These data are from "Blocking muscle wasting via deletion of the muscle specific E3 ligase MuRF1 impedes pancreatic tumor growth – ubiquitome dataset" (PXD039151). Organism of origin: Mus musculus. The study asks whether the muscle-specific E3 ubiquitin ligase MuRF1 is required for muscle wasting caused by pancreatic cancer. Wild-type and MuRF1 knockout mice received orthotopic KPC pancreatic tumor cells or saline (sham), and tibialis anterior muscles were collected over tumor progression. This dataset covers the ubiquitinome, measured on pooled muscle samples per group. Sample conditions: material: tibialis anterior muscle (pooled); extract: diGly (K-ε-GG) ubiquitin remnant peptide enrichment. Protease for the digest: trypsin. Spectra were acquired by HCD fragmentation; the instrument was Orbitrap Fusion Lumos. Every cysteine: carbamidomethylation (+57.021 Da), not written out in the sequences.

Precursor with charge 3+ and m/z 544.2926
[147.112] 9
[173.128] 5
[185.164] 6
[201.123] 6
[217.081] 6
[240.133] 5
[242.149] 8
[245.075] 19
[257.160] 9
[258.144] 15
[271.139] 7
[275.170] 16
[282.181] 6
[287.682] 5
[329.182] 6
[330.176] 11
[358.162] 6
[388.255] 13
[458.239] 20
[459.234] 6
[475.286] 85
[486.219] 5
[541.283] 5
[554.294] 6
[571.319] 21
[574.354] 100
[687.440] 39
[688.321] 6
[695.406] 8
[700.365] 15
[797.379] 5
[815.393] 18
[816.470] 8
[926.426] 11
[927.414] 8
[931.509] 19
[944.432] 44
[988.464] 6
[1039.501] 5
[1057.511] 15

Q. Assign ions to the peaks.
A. {"y1": 147.112, "y2": 275.170, "y3": 388.255, "y4": 475.286, "y5": 574.354, "y5²⁺": 287.682, "y6": 687.440, "y7": 816.470, "y8": 931.509, "b2": 330.176, "b3": 458.239, "b4": 571.319, "b5": 700.365, "b6": 815.393, "b7": 944.432, "b8": 1057.511, "y2-H2O": 257.160, "y2-NH3": 258.144, "b4-NH3": 554.294, "b6-H2O": 797.379, "b7-H2O": 926.426, "b7-NH3": 927.414, "b8-H2O": 1039.501, "int. SL-CO": 173.128, "int. SL": 201.123, "int. ED-CO": 217.081, "int. QL": 242.149, "int. ED": 245.075, "int. SLQ": 329.182, "int. LED": 358.162, "int. QLED": 486.219}

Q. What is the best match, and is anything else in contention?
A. SK(+114.04)QLEDELVSLQK
Confidence: high, 99%
Close rivals: none found

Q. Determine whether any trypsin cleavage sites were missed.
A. The peptide contains none.

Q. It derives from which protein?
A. Tropomyosin alpha-1 chain (Tpm1, P58771), residues 36 to 48.

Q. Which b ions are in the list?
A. b2, b3, b4, b5, b6, b7 and b8.